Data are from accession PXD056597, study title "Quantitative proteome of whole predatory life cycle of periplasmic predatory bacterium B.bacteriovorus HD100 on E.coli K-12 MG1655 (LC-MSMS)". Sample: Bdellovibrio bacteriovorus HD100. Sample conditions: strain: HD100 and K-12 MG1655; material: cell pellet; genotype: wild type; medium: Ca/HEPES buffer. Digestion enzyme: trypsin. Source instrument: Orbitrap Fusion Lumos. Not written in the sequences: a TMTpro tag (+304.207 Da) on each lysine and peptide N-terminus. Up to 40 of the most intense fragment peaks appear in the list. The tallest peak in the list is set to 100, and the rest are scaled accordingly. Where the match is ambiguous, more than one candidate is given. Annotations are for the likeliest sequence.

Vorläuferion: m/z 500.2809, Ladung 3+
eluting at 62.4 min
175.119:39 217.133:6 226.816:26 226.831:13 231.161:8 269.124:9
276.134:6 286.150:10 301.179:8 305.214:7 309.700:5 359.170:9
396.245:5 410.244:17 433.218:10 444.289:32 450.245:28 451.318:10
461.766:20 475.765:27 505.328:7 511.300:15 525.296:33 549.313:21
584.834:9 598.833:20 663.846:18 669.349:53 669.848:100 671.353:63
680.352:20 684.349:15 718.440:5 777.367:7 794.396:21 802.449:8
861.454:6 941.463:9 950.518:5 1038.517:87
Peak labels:
mz,ion
175.119,y1
231.161,b1 2+
276.134,FQ internal
286.150,y2-NH3
305.214,intact tag
359.170,PFN internal
410.244,b4 2+
433.218,y3-NH3
450.245,y3
475.765,b5 2+
525.296,b6 2+
549.313,y4
598.833,b7 2+
680.352,y5
777.367,y6-NH3
794.396,y6
802.449,b4-NH3
941.463,y7
950.518,b5
1038.517,y8
Interpretation: RPFNMVFQR
Confidence: 99%
Other contenders: none close
Share of listed intensity explained: 48%; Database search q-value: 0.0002; Taxon: Bdellovibrio bacteriovorus; Measured neutral mass: 1497.821 Da